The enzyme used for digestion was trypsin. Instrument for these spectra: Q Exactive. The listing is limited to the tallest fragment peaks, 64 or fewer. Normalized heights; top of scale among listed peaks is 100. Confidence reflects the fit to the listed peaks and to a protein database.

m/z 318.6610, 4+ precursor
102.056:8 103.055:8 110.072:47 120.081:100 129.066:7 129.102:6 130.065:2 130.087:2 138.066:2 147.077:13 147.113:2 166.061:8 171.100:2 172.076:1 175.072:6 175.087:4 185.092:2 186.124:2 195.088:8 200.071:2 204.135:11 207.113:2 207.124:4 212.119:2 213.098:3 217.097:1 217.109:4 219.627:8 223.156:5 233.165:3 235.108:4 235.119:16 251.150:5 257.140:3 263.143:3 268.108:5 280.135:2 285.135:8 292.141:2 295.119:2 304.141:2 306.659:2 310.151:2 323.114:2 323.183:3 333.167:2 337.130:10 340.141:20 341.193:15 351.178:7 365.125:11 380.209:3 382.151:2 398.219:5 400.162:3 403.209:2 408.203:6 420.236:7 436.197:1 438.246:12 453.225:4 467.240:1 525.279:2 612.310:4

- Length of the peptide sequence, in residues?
  Residues: 11.

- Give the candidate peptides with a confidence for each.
  DFHLFSSPHGK [secure]

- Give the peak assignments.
  147.113 y1, 204.135 y2, 341.193 y3, 171.100 y3^2, 438.246 y4, 219.627 y4^2, 525.279 y5, 263.143 y5^2, 612.310 y6, 306.659 y6^2, 400.162 b3, 129.102 y1-H2O, 130.087 y1-NH3, 186.124 y2-H2O, 323.183 y3-H2O, 420.236 y4-H2O, 382.151 b3-H2O, 235.108 a2, 147.077 internal SS-CO, 175.072 internal SS, 185.092 internal SP, 195.088 internal HG, 207.124 internal PH-CO, 223.156 internal HL-CO, 235.119 internal PH, 251.150 internal HL, 257.140 internal FH-CO, 285.135 internal FH, 292.141 internal PHG, 398.219 internal FHL, 110.072 imm. H, 120.081 imm. F

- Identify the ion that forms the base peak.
  The annotation at m/z 120.081 is imm. F, which stands for the immonium ion of phenylalanine.

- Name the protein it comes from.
  Serotransferrin (TF, P27425), residues 302 to 312 (other genes whose proteins hold it: 1).

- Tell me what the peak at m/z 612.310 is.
  The peak at m/z 612.310 is y6: the last 6 residues (SSPHGK), charge 1+.